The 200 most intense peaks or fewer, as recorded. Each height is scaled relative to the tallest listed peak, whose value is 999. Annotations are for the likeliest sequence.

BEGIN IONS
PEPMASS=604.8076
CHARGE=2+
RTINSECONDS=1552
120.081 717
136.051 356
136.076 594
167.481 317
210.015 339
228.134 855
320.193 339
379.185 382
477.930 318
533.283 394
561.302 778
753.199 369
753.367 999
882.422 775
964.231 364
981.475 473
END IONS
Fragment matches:
| m/z | ion |
|---|---|
| 533.283 | y5 |
| 753.367 | y7 +GY |
| 882.422 | y8 +E |
| 981.475 | y9 +V |
| 228.134 | b2 +LN |
| 136.076 | imm. Y |
Plausible peptides:
- LNVEGYGGMLR | 90%
Modified residues: none | Theoretical neutral mass: 1207.6019 Da | Explained intensity: 49% | Backbone bonds with an ion: 4 of 10 | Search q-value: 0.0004 | Protein's organism: Eubacterium maltosivorans | Order taken from the database: L1-N2, G5-Y6, G7-R11

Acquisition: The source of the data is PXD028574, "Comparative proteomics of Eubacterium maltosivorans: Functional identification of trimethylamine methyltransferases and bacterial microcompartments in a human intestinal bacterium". Sample from Eubacterium maltosivorans. Conditions of this sample: material: cells; medium: basal medium with 2.5 g/L peptone and 2.5 g/L yeast extract; time: late exponential phase. Protease used: trypsin. These are HCD spectra acquired on Orbitrap Exploris 480.